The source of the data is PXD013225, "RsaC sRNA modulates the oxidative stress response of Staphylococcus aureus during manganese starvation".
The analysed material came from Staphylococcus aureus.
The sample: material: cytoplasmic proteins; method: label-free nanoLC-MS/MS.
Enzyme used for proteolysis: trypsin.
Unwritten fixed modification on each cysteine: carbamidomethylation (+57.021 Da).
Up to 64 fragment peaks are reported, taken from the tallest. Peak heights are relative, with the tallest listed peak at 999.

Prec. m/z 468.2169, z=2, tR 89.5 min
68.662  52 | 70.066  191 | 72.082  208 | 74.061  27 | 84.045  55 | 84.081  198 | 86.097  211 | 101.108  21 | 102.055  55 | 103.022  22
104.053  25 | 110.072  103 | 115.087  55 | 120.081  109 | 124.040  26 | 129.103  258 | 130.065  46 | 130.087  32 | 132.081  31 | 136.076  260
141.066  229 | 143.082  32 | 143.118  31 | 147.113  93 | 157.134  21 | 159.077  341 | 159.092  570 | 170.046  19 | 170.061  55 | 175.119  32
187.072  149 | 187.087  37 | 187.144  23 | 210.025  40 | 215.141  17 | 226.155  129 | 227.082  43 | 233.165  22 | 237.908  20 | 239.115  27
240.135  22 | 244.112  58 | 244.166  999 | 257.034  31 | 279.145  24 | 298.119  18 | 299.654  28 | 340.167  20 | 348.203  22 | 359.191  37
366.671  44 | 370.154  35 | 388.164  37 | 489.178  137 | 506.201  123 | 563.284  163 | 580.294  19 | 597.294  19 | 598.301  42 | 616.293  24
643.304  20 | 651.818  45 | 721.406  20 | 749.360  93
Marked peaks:
ion	m/z
y1	147.11
y2	244.17
y3	359.19
y5	563.28
y6	749.36
b2	187.07
y1-H2O	129.10
y1-NH3	130.09
y2-H2O	226.16
y6-NH3++	366.67
a2	159.08
internal-WGFD	506.20
immonium P	70.07
immonium E-H2O	84.05
immonium K-NH3	84.08
immonium K	101.11
immonium E	102.06
immonium F	120.08
immonium W	159.09
Top candidate: GEWGFDPK
ID confidence: firm
Other possibilities: n/a
Elemental formula: C44H58N10O13 | Monoisotopic mass: 934.4185 Da | Mass error: +0.8 ppm | Explained intensity: 61% | Bond coverage: 5 of 7 | Species: Staphylococcus aureus | Measured neutral mass: 934.419 Da